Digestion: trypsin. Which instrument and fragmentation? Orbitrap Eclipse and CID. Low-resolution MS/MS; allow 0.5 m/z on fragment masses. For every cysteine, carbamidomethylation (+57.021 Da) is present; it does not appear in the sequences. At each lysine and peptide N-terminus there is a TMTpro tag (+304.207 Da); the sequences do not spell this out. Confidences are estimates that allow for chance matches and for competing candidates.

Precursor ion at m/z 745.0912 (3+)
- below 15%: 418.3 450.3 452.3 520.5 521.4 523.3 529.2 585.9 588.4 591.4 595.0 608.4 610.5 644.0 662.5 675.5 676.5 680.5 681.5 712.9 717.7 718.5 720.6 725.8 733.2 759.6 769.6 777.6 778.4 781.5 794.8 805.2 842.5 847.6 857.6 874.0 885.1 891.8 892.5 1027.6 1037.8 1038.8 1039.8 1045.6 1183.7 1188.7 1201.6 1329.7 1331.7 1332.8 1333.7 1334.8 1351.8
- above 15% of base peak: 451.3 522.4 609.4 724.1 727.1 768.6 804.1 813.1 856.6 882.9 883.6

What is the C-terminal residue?
Lysine, K.

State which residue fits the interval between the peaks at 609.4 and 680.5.
For a gap of 71.1, the match is alanine (A), with residue mass 71.0.

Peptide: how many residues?
16 residues long.

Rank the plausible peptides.
AVLSPESSIYTTASAK
Conf.: 0.99

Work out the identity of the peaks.
451.3 -> y1, 452.3 -> y1 isotope, 522.4 -> y2, 585.9 -> b9-H2O^2+, 591.4 -> y3-H2O, 595.0 -> b9^2+, 609.4 -> y3, 610.5 -> y3 isotope, 662.5 -> y4-H2O, 675.5 -> b4, 676.5 -> b10^2+, 680.5 -> y4, 681.5 -> y4 isotope, 727.1 -> b11^2+, 768.6 -> b12-H2O^2+, 777.6 -> b12^2+, 781.5 -> y5, 804.1 -> b13-H2O^2+, 813.1 -> b13^2+, 847.6 -> b14-H2O^2+, 856.6 -> b14^2+, 882.9 -> b15-H2O^2+, 883.6 -> b6-H2O, 1027.6 -> y7-H2O, 1045.6 -> y7, 1188.7 -> b9, 1332.8 -> y10, 1333.7 -> y10 isotope, 1351.8 -> b10

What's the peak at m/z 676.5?
The peak at m/z 676.5 comes from b10^2+, that is, the first 10 residues (AVLSPESSIY), charge 2+.

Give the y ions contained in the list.
y1, y2, y3, y4, y5, y7 and y10.